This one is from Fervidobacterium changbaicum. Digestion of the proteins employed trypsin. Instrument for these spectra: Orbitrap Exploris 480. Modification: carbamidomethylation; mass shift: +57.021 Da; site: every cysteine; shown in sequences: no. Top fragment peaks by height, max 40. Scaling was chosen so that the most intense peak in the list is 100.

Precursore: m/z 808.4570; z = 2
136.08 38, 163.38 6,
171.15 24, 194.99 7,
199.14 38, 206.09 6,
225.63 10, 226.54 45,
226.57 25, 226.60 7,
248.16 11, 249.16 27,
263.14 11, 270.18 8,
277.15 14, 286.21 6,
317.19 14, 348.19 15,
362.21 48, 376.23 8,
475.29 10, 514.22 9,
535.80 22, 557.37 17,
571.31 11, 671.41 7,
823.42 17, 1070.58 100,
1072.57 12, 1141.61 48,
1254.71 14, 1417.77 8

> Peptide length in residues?
The peptide is 15 residues long.

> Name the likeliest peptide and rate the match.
{"VVYIAPSNTNPLVTK": "99%"}

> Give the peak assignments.
mz,ion
136.08,immonium Y
171.15,a2
199.14,b2
248.16,y2
249.16,int. YI-CO
263.14,int. VY
277.15,int. YI
348.19,int. YIA
362.21,b3
475.29,b4
514.22,int. PSNTN
535.80,y10²⁺
557.37,y5
571.31,y11²⁺
671.41,y6
1070.58,y10
1141.61,y11
1254.71,y12
1417.77,y13

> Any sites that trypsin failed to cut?
No, none.

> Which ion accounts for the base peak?
Ion y10 is the peak at m/z 1070.58: the last 10 residues (PSNTNPLVTK), charge 1+.

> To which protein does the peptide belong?
Branched-chain amino acid ABC transporter substrate-binding protein (CBS1_07660, A0ABX5QSW6), residues 112 to 126.

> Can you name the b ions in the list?
b2, b3 and b4.